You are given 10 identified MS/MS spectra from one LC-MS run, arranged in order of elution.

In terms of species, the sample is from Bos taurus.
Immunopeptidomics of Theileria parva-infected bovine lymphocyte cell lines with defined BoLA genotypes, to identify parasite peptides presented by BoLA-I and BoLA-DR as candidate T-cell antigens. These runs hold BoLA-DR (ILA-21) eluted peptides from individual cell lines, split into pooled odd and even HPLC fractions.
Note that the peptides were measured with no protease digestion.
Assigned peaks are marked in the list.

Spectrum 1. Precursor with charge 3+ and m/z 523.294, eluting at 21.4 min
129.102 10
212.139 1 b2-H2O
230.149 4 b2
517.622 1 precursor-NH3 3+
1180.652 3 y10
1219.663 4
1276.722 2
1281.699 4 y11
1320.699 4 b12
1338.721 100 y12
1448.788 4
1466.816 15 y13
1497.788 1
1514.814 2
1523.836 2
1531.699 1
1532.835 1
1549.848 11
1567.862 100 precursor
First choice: TKGTSSFGKRRNKT, 0.90
Monoisotopic mass: 1566.8590 Da; Cleavages seen: 5 of 13; Precursor neutral mass: 1566.860 Da; Order taken from the database: S5-N12, K13-T14

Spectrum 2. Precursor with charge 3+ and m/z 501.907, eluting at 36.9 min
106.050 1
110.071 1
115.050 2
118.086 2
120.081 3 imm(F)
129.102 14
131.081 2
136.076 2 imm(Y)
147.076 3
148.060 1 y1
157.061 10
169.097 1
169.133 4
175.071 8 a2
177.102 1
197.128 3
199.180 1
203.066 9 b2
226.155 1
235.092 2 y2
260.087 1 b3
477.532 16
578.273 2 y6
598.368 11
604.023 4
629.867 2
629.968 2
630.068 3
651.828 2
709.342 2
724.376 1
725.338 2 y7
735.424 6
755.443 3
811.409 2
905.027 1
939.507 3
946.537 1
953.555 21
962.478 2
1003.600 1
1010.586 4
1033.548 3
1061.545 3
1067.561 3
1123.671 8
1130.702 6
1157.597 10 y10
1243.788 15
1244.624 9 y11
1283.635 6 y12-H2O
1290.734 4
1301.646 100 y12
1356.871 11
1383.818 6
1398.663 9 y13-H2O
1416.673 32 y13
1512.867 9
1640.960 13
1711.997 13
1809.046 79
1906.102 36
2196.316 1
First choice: SDGSYRIFSKGASE, 0.99
Monoisotopic mass: 1502.7001 Da; Cleavages seen: 8 of 13; Precursor neutral mass: 1502.699 Da; Order taken from the database: Y5-I7, S9-A12

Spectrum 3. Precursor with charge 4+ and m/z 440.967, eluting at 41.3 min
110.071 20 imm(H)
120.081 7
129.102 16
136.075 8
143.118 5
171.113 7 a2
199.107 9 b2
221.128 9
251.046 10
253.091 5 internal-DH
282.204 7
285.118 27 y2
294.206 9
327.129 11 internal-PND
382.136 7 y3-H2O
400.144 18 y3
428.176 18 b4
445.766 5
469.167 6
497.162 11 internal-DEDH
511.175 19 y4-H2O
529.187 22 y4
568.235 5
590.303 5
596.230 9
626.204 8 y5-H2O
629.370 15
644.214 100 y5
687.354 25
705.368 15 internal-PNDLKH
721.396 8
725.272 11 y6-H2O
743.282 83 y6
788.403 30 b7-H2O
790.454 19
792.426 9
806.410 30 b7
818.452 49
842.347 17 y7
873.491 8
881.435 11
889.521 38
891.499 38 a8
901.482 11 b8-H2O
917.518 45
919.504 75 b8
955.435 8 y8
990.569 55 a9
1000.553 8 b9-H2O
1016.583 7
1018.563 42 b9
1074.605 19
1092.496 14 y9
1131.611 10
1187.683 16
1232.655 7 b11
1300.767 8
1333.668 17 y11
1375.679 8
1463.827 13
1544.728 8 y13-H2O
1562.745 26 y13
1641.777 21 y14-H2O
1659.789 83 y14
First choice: TPNDLKHLVVDEDHE, 0.99
Monoisotopic mass: 1759.8377 Da; Cleavages seen: 11 of 14; Precursor neutral mass: 1759.839 Da; Order taken from the database: N3-D4, L5-K6, H14-E15

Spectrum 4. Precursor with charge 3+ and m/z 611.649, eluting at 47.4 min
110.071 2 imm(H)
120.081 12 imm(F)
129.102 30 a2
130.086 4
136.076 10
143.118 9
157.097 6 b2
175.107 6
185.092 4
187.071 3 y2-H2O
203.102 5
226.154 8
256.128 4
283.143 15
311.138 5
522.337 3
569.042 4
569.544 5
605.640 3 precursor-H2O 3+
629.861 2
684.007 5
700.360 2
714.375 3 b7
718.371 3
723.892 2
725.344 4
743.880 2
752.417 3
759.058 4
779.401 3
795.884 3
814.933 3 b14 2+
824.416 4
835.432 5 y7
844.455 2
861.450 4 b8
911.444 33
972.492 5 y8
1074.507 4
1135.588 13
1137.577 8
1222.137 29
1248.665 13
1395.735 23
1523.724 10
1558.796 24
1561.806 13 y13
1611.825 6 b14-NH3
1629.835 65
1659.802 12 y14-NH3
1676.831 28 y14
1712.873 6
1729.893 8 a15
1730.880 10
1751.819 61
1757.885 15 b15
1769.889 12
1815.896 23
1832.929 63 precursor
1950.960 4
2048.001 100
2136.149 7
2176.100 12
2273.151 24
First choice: GVDSKNIFHFKINQEG, 0.90
Monoisotopic mass: 1831.9217 Da; Cleavages seen: 7 of 15; Precursor neutral mass: 1831.925 Da; Order taken from the database: G1-V2, S4-I7, F10-Q14
Looks chimeric with: TTAYFLYQQQGRLDK, 3+, precursor 611.32. Ions: b2 203.102, y9 1135.588, y10 1248.665, y11 1395.735, y12 1558.796, y13 1629.835, y14 1730.880

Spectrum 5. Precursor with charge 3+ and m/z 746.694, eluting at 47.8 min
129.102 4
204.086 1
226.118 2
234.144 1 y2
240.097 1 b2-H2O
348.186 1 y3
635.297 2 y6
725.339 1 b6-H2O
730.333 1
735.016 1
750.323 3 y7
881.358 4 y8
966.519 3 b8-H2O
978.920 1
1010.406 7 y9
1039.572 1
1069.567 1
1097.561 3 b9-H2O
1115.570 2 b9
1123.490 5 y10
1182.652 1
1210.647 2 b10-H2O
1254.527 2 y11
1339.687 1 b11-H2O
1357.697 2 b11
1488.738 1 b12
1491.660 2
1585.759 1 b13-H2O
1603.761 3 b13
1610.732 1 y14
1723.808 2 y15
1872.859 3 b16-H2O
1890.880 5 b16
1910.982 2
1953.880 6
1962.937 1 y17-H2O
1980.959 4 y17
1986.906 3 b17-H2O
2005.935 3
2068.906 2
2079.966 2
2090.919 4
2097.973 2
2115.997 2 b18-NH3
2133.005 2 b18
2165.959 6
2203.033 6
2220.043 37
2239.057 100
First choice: EQEKIDKLMIEMDGTENKS, 0.99
Monoisotopic mass: 2237.0555 Da; Cleavages seen: 12 of 18; Precursor neutral mass: 2237.060 Da; Order taken from the database: E1-Q2, E3-K4, D6-L8, G14-E16

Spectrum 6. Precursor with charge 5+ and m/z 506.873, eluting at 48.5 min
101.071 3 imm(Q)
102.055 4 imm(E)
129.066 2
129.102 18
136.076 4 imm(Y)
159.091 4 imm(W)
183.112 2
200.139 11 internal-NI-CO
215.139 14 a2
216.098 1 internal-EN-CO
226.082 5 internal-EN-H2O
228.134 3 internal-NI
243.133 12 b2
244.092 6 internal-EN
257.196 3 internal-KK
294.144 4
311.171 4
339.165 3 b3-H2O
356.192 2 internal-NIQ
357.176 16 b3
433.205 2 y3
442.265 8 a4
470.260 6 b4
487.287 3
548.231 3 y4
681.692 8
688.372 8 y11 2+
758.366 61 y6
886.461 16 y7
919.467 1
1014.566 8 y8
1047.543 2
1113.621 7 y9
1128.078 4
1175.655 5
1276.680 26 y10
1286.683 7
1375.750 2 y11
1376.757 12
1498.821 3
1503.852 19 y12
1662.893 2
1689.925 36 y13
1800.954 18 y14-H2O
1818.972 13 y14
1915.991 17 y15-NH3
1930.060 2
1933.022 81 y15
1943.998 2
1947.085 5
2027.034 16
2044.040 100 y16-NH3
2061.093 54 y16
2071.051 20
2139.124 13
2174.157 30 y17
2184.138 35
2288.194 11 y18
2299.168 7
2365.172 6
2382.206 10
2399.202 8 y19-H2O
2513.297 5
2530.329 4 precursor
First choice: IENIQNEWKVYVKKPLDREE, 0.99
Monoisotopic mass: 2529.3227 Da; Cleavages seen: 15 of 19; Precursor neutral mass: 2529.329 Da; Order taken from the database: I1-E2, P15-L16, R18-E20

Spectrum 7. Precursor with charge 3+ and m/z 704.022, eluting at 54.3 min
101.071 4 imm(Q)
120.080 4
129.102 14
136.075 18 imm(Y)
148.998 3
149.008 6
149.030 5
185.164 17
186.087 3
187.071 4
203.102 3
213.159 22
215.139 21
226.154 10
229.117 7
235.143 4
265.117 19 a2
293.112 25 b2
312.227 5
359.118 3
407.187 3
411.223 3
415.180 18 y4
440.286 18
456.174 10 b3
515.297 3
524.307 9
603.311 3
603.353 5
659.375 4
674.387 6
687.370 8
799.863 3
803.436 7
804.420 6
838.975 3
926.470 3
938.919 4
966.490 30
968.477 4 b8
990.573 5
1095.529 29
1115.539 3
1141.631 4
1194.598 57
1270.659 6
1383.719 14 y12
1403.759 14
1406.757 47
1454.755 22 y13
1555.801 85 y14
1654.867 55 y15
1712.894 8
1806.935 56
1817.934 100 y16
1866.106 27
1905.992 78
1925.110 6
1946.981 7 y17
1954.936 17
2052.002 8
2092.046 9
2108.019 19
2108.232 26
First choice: YEYVTALQNLRESKPPDS, 0.99
Monoisotopic mass: 2109.0378 Da; Cleavages seen: 8 of 17; Precursor neutral mass: 2109.044 Da; Order taken from the database: L7-Q8, N9-K14, P15-S18
Looks chimeric with: LVVEYEAYPKPV, 2+, precursor 703.88. Ions: b2 213.159, y2 215.139, b3 312.227, y4 440.286, y6 674.387, y8 966.490, y9 1095.529, y10 1194.598

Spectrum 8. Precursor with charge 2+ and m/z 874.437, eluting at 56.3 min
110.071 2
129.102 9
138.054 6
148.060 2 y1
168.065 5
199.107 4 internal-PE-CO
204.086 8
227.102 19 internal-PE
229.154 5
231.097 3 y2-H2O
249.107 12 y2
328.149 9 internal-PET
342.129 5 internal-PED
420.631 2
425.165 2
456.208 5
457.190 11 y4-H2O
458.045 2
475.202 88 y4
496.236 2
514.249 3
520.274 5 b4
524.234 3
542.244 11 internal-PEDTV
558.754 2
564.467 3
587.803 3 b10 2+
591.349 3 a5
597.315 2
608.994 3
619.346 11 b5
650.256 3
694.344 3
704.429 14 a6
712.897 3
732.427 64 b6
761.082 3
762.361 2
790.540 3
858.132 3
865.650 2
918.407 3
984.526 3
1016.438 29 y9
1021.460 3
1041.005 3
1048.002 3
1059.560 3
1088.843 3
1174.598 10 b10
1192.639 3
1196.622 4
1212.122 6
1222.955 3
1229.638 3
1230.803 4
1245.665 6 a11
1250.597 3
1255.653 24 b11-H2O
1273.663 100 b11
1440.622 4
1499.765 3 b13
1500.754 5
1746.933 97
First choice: KYEVVIPEDTVPETE, 0.99
Monoisotopic mass: 1746.8564 Da; Cleavages seen: 7 of 14; Precursor neutral mass: 1746.859 Da; Order taken from the database: K1-V4, P7-T10, P12-E13

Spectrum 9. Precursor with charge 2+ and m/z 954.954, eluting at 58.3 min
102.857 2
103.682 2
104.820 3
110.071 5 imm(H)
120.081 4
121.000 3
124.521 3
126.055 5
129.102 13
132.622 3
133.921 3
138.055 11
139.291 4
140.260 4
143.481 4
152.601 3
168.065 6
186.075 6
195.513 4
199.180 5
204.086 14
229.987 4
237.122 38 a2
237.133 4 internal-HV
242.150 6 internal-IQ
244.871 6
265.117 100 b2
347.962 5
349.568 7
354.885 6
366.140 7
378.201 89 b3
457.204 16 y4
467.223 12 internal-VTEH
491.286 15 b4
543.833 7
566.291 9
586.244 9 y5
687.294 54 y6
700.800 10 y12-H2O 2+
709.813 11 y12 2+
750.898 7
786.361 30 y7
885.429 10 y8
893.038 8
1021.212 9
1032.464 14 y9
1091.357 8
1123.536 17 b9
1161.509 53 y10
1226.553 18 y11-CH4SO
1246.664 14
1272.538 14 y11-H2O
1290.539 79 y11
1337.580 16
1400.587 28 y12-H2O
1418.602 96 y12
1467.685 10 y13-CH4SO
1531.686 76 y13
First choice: TYIIQEEM(ox)VVTEHVSD, 0.99
Monoisotopic mass: 1907.8823 Da; Cleavages seen: 11 of 15; Precursor neutral mass: 1907.893 Da; Order taken from the database: T1-Y2, H13-D16

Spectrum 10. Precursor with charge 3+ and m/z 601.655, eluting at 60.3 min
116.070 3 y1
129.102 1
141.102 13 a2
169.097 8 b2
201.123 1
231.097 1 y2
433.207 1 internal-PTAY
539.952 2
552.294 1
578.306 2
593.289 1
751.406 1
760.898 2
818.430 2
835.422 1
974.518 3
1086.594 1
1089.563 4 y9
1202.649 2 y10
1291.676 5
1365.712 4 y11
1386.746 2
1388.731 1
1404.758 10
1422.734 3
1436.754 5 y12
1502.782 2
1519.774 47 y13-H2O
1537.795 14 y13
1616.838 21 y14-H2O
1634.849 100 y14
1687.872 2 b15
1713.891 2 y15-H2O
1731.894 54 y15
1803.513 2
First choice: APPTAYIDFARQKLDP, 0.99
Monoisotopic mass: 1801.9363 Da; Cleavages seen: 9 of 15; Precursor neutral mass: 1801.943 Da; Order taken from the database: D8-L14